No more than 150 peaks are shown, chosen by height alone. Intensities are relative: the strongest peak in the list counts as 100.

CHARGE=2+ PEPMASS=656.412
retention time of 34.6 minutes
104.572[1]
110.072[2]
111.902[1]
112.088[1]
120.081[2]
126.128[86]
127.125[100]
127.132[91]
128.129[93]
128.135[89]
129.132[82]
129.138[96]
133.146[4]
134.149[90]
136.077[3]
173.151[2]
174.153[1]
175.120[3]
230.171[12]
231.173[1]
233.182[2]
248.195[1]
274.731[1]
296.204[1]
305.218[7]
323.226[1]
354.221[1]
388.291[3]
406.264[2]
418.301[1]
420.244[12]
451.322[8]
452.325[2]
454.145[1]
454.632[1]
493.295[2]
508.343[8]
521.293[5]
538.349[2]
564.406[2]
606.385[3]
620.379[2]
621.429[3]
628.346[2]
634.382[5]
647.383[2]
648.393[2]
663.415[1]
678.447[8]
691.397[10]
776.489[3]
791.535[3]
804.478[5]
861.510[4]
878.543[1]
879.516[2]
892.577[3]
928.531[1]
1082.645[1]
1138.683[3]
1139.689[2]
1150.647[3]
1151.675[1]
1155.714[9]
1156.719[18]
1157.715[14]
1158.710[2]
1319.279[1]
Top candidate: [+304.2071]-DTLGIGK[+304.2071]
Estimated probability: 0.50
Not ruled out: [+304.2071]-DTLGLGK[+304.2071], probability 0.50
Fragment ions (first sequence):
y1+	451.322
y2+	508.343
y3+	621.429
y4+	678.447
y5+	791.535
y6+	892.577
b1+	420.244
b2+	521.293
b3+	634.382
b4+	691.397
b5+	804.478
b6+	861.510
a2+	493.295
a3+	606.385
a5+	776.489
cleaved tag	305.218
reporter	126.128
reporter	127.125
reporter	127.132
reporter	128.129
reporter	128.135
reporter	129.132
reporter	129.138
reporter	133.146
reporter	134.149
y1+ isotope	452.325

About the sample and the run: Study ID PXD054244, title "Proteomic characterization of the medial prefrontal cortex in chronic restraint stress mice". The sample is from Mus musculus. The peptides come from proteins digested with trypsin. The instrument in this experiment was Orbitrap Fusion Lumos.